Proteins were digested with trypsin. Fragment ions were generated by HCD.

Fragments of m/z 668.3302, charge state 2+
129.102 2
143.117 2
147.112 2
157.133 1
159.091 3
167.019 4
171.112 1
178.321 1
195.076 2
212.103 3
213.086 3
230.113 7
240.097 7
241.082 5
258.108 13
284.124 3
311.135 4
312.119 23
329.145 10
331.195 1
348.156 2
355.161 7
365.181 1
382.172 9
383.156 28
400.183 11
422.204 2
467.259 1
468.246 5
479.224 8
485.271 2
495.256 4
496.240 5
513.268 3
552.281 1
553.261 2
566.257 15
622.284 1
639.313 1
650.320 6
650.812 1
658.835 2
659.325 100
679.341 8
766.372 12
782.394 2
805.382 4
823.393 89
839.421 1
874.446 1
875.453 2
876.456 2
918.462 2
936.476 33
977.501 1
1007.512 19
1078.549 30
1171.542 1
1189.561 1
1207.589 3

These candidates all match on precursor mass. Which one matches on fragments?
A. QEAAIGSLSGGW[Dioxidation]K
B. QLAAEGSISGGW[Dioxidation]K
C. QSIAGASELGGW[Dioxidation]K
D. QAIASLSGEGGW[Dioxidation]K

Choice A, QEAAIGSLSGGW[Dioxidation]K.

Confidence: probable, 90%
Fragment annotation:
129.102	y1-H2O
143.117	int. IG-CO
147.112	y1
159.091	immonium W
171.112	int. IG
230.113	a2
240.097	b2-H2O
241.082	b2-NH3
258.108	b2
311.135	b3-H2O
312.119	b3-NH3
329.145	b3
348.156	y2-NH3
365.181	y2
382.172	b4-H2O
383.156	b4-NH3
400.183	b4
422.204	y3
479.224	y4
485.271	a5
495.256	b5-H2O
496.240	b5-NH3
513.268	b5
552.281	b6-H2O
553.261	b6-NH3
566.257	y5
639.313	b7-H2O
659.325	precursor-H2O^2
679.341	y6
766.372	y7
805.382	y8-H2O
823.393	y8
839.421	b9-H2O
918.462	y9-H2O
936.476	y9
1007.512	y10
1078.549	y11
1171.542	b12-H2O
1207.589	y12